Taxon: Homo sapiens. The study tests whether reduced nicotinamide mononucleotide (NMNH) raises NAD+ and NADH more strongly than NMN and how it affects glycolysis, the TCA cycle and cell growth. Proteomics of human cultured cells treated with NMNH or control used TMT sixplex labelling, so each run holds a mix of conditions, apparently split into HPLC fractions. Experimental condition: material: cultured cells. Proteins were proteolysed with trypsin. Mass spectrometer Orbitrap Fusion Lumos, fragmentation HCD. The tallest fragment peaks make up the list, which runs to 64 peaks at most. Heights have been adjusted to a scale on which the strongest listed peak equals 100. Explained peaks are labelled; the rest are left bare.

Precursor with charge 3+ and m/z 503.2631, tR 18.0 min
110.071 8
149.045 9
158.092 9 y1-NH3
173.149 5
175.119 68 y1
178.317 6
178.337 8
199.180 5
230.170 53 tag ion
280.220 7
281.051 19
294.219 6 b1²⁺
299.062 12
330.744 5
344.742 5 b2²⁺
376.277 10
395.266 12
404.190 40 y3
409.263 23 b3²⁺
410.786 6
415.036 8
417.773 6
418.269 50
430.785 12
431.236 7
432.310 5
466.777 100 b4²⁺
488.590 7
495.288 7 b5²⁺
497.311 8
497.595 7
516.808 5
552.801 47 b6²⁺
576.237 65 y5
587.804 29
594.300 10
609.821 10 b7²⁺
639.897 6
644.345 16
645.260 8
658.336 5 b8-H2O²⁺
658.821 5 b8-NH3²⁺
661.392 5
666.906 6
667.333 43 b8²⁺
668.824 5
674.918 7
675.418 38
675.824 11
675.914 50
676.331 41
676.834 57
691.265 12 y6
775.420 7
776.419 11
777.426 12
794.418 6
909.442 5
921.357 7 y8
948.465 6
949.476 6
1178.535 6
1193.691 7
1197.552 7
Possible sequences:
* [TMT6plex]-K[TMT6plex]TEN[Deamidated]GDNDR 99%
Modifications: a TMT 6/10/11-plex tag on the N-terminus, a TMT 6/10/11-plex tag on K1 and deamidation on N4 | Elemental formula: C55[13C]8H104N16[15N]2O24 | Error: -0.3 ppm | Bond coverage: 8 of 8 | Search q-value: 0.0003 | Protein: Ashwin (C2orf49, Q9BVC5) | Observed mass: 1506.767 Da